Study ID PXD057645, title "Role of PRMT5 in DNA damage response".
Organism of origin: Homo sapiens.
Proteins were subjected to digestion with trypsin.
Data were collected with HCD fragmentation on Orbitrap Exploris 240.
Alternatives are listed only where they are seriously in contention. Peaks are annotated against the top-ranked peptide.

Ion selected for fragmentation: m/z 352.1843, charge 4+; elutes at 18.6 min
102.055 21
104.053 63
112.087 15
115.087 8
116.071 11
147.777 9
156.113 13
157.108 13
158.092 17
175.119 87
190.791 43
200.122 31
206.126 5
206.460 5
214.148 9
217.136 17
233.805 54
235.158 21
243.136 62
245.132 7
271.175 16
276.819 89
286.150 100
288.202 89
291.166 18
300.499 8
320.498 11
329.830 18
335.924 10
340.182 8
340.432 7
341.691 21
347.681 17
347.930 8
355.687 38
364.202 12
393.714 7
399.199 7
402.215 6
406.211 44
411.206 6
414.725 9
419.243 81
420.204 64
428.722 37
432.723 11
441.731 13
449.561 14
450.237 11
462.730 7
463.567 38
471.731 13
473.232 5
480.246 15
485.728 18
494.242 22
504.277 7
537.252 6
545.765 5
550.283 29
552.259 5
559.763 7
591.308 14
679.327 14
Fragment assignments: 175.119 is y_1 | 288.202 is y_2 | 419.243 is y_3 | 550.283 is y_4 | 679.327 is y_5 | 157.108 is b_2^2 | 235.158 is b_3^2 | 200.122 is b_4^3 | 364.202 is b_5^2 | 243.136 is b_5^3 | 428.722 is b_6^2 | 286.150 is b_6^3 | 494.242 is b_7^2 | 329.830 is b_7^3 | 559.763 is b_8^2 | 411.206 is b_9^3 | 158.092 is y_1-NH3 | 271.175 is y_2-NH3 | 402.215 is y_3-NH3 | 291.166 is b_4-NH3^2 | 355.687 is b_5-NH3^2 | 420.204 is b_6-NH3^2 | 485.728 is b_7-NH3^2 | 347.681 is prec-H2O^4 | 347.930 is prec-NH3^4 | 217.136 is internal MI-CO | 245.132 is internal MI | 102.055 is immonium E | 104.053 is immonium M | 112.087 is immonium R-NH3
Putative peptide: RRREEEMMIR, 99%
PTMs: none | Calculated mass: 1404.7078 Da | Precursor error: +0.2 ppm | Explained intensity: 64% | Bond coverage: 8 of 9 | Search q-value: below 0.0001 | Protein: Splicing factor, proline- and glutamine-rich (SFPQ, P23246) | Location: 572-581 | Species: Homo sapiens | Residues the ladder does not order: none